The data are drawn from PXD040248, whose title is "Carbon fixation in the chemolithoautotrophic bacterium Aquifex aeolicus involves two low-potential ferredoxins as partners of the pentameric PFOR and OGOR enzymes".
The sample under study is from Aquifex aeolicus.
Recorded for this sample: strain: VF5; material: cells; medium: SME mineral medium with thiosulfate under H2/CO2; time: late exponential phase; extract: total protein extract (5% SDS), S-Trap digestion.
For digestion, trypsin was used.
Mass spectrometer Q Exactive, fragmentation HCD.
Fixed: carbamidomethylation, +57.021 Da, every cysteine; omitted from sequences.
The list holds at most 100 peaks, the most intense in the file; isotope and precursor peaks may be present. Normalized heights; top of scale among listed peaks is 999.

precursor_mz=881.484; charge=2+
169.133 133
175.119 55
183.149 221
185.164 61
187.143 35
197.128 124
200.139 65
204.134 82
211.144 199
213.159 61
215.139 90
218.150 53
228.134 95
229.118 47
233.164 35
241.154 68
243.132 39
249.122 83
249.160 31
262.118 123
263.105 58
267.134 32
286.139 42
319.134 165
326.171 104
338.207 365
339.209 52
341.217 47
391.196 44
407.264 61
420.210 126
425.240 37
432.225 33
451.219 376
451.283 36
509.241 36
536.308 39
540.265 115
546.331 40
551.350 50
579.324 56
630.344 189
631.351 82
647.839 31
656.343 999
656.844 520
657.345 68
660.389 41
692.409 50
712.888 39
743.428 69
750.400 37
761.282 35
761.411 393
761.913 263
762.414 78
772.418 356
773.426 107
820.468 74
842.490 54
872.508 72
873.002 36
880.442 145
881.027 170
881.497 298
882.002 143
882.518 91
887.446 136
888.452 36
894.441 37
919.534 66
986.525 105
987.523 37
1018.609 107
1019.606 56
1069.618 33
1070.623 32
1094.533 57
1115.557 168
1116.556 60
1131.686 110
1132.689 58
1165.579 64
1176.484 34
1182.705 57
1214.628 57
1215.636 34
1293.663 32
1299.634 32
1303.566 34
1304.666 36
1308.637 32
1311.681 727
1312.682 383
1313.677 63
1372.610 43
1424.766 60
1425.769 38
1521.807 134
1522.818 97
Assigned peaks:
ion	m/z
y2	218.150
y7	772.418
y8	887.446
y10	1115.557
y11	1214.628
y12	1311.681
y12++	656.343
y13	1424.766
y13++	712.888
y14	1521.807
y14++	761.411
b2	241.154
b3	338.207
y2-H2O	200.139
y12-H2O	1293.663
a2	213.159
int(PV-CO)	169.133
int(IP-CO)	183.149
int(PV)	197.128
int(IP)	211.144
int(VE)	229.118
int(PVE)	326.171
int(PLPV)	407.264
int(PVEV)	425.240
int(PLPVE)	536.308
int(PVEVD)	540.265
b3 M+1	339.209
y12++ M+1	656.844
y12++ M+2	657.345
y14++ M+1	761.913
y14++ M+2	762.414
y7 M+1	773.426
y8 M+1	888.452
y10 M+1	1116.556
y11 M+1	1215.636
y12 M+1	1312.682
y12 M+2	1313.677
y13 M+1	1425.769
y14 M+1	1522.818
Peptide: [Formyl]-VIPLPVEVDPEKAEAK - 0.85 / anything else - 0.15
Mods: formylation on the N-terminus
Chemical formula: C80H132N18O26
Calculated monoisotopic mass: 1760.9560 Da
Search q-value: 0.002
From protein: Small heat shock protein (Class I) (hspC, O67316)
Protein positions: 105-120
Neutral mass: 1760.953 Da